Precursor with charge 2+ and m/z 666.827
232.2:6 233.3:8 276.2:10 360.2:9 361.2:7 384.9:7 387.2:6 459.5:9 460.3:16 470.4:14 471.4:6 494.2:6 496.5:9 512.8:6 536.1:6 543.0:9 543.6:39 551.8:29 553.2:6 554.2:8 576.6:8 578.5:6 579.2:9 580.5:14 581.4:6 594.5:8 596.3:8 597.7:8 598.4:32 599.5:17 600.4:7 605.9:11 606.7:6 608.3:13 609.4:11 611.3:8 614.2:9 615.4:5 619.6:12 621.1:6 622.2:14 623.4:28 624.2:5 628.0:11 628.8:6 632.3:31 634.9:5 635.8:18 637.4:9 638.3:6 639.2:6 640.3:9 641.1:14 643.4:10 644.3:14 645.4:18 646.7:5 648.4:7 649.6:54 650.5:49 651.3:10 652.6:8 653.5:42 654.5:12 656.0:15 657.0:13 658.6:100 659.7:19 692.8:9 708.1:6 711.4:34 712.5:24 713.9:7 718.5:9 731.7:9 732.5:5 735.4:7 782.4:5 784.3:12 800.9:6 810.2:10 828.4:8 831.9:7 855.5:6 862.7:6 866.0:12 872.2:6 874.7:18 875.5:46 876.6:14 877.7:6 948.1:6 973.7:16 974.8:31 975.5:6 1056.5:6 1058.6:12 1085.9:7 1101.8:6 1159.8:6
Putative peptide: AC[Carbamidomethyl]QVYIQH[Carbamidomethyl]TR
Probability correct: 0.90
Formula: C56H89N19O17S | Calculated mass: 1331.6405 Da | Intensity explained: 13% | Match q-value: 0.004 | From protein: Protein flightless-1 homolog (Flii, Q9JJ28) | Protein positions: 1225-1234 | Protein's organism: Mus musculus | Order taken from the database: A1-C2, T9-R10
Labelled peaks:
| m/z | ion |
|---|---|
| 232.2 | b2 |
| 276.2 | y2 |
| 360.2 | b3 |
| 459.5 | b4 |
| 470.4 | y3 |
| 598.4 | y4 |
| 711.4 | y5 |
| 718.5 | b6-NH3 |
| 735.4 | b6 |
| 874.7 | y6 |
| 973.7 | y7 |
| 1101.8 | y8 |

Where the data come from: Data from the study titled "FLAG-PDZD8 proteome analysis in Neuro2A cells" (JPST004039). Source organism: Mus musculus. Conditions of this sample: strain: Neuro2A; material: cells; extract: anti-FLAG immunoprecipitate. Digestion was done with trypsin. The peptides were measured on LTQ Orbitrap. Fragments were measured at unit resolution, so match them within 0.5 m/z.